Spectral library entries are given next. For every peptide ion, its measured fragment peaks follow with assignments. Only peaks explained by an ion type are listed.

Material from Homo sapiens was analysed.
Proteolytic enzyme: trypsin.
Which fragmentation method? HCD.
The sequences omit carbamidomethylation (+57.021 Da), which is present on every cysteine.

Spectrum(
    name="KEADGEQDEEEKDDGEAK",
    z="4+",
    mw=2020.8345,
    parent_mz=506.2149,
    ions=[(129.1018,63,"y1-H2O"),(147.1120,23,"y1"),(218.1493,71,"y2"),(240.1325,20,"b2-H2O"),(329.1815,28,"b3"),(404.2143,15,"y4"),(444.2067,47,"b4"),(483.2160,14,"b5-H2O"),(501.2288,75,"b5"),(501.7207,27,"precursor-H2O⁴⁺"),(519.2422,17,"y5"),(566.2433,25,"y10-H2O²⁺"),(575.2498,25,"y10²⁺"),(624.2565,17,"y11-NH3²⁺"),(630.2749,52,"b6"),(632.7590,94,"y11²⁺"),(633.2611,100,"y11²⁺ 13C"),(687.7795,25,"y12-H2O²⁺"),(688.2798,80,"y12-NH3²⁺"),(688.7796,92,"y12-NH3²⁺ 13C"),(696.7899,45,"y12²⁺")]
)
Match probability: 0.99

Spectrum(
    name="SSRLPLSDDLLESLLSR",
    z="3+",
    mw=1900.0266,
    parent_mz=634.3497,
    ions=[(102.0551,5,"imm. E"),(173.1280,7,"int. LS-CO"),(175.1185,15,"y1"),(183.1489,7,"int. LP-CO"),(201.1228,9,"int. LS"),(203.0658,5,"int. SD"),(211.1434,5,"int. LP"),(215.1384,7,"int. LE-CO"),(243.1329,10,"int. LE"),(245.1240,5,"y2-NH3"),(262.1501,23,"y2"),(271.1579,5,"b5²⁺"),(318.0925,11,"int. SDD"),(331.1707,6,"b3"),(375.2339,28,"y3"),(444.2561,11,"b4"),(477.2369,4,"b9-H2O²⁺"),(486.2422,22,"b9²⁺"),(488.3177,17,"y4"),(528.2272,6,"int. PLSDD"),(542.7834,14,"b10²⁺"),(575.3498,70,"y5"),(654.3914,19,"b6"),(686.3799,11,"y6-H2O"),(704.3916,100,"y6"),(741.4249,5,"b7"),(817.4755,50,"y7"),(856.4435,9,"b8"),(930.5640,5,"y8"),(971.4764,80,"b9"),(1084.5604,43,"b10"),(1197.6454,5,"b11")]
)
Match probability: 0.99

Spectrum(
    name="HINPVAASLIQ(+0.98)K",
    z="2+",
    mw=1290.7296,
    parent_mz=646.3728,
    ions=[(110.0717,37,"imm. H"),(129.1025,6,"y1-H2O"),(130.0866,4,"y1-NH3"),(147.1128,8,"y1"),(223.1555,100,"a2"),(251.1504,77,"b2"),(258.1447,12,"y2-H2O"),(276.1556,13,"y2"),(347.1828,54,"b3-H2O"),(365.1927,15,"b3"),(382.2078,4,"int. NPVA"),(386.7074,7,"b8-H2O²⁺"),(389.2402,8,"y3"),(443.2523,8,"b9-H2O²⁺"),(464.2798,4,"y9²⁺"),(502.3230,5,"y4"),(521.3062,4,"y10²⁺"),(539.3196,5,"int. PVAASL"),(589.3568,9,"y5"),(660.3906,6,"y6"),(703.3905,4,"b7"),(731.4296,13,"y7"),(772.4081,8,"b8-H2O"),(790.4202,6,"b8"),(885.4973,5,"b9-H2O"),(903.5043,15,"b9"),(927.5510,50,"y9"),(1016.5905,9,"b10"),(1041.5945,88,"y10"),(1145.6355,5,"b11"),(1154.6770,14,"y11")]
)
Match probability: 0.99